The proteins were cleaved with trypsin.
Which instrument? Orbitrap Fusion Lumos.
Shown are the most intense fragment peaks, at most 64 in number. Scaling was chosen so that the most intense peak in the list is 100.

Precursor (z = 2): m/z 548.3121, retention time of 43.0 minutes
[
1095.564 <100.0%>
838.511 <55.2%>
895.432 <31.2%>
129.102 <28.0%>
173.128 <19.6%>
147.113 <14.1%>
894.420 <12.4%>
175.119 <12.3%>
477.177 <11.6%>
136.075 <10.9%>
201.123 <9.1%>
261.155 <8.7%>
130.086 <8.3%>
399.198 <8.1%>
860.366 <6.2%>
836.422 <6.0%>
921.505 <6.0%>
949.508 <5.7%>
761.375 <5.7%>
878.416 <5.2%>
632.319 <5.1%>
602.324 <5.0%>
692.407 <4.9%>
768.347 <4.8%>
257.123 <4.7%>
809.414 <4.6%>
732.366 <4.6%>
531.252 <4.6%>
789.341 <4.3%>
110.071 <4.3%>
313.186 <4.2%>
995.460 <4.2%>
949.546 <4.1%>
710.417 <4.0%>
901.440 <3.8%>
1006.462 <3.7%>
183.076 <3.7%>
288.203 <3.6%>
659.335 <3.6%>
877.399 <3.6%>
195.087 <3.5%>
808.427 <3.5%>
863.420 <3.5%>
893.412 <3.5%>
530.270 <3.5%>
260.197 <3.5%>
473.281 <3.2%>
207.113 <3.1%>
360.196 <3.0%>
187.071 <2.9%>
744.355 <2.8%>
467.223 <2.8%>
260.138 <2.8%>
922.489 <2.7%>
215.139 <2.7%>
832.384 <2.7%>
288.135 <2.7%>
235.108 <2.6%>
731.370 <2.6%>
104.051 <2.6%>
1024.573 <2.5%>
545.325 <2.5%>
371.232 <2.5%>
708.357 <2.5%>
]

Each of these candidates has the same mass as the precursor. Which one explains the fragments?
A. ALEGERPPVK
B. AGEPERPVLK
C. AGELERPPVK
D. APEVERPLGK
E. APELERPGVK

Option B. Matched b and y ions stand at 3 for A, 7 for B, 4 for C, 3 for D and 3 for E.

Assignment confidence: 99%
Marked peaks:
129.102	y1-18
130.086	y1-17
147.113	y1
260.197	y2
371.232	y6^2+
808.427	a8
836.422	b8
838.511	y7
949.508	b9
949.546	y8-18
1024.573	y9